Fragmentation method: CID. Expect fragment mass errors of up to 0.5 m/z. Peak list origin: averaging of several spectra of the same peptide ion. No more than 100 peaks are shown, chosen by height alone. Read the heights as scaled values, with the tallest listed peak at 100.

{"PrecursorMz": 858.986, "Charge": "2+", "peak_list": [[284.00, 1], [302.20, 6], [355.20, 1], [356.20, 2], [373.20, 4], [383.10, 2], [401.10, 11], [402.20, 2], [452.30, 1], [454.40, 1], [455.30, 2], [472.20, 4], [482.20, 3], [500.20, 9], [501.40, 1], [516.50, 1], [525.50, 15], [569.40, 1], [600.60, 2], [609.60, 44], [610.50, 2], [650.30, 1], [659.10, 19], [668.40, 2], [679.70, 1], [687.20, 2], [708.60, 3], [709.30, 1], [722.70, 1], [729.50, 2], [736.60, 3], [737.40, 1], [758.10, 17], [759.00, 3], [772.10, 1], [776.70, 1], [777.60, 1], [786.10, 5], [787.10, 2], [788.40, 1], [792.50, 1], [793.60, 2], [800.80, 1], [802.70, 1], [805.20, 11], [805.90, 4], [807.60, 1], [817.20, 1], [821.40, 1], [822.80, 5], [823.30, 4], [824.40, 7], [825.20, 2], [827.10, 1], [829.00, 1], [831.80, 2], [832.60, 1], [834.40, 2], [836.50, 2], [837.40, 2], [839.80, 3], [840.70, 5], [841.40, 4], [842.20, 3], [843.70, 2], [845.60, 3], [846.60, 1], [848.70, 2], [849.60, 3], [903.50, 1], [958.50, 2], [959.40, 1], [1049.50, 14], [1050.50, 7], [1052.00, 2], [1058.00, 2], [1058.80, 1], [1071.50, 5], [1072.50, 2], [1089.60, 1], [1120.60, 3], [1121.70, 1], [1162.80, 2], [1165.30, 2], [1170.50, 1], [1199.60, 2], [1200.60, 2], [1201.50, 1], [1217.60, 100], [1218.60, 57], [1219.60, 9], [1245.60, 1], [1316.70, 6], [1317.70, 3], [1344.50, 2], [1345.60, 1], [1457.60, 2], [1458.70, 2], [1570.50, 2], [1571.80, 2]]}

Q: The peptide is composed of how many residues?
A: 16 residues long.

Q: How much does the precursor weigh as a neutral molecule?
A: (m/z − 1.00728) × 2 = 1715.957 Da.

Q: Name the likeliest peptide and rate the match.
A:
  SDVVVPAPQSHQVLIK (prob. 99%)

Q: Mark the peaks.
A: 302.20 is b3; 356.20 is y3-NH3; 373.20 is y3; 401.10 is b4; 402.20 is b4 13C; 455.30 is y4-NH3; 482.20 is b5-H2O; 500.20 is b5; 501.40 is b5 13C; 525.50 is y9²⁺; 609.60 is y11²⁺; 659.10 is y12²⁺; 758.10 is y14²⁺; 824.40 is y7; 1049.50 is y9; 1050.50 is y9 13C; 1120.60 is y10; 1121.70 is y10 13C; 1199.60 is y11-H2O; 1217.60 is y11; 1218.60 is y11 13C; 1316.70 is y12; 1317.70 is y12 13C; 1344.50 is b13; 1345.60 is b13 13C

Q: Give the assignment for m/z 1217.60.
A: m/z 1217.60 is identified as y11, representing the last 11 residues (PAPQSHQVLIK), charge 1+.

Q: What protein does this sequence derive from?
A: Quinone oxidoreductase (Cryz, Q6AYT0), residues 26 to 41.

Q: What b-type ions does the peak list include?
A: b3, b4, b5 and b13.

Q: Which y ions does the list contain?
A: y3, y7, y9, y10, y11, y12 and y14.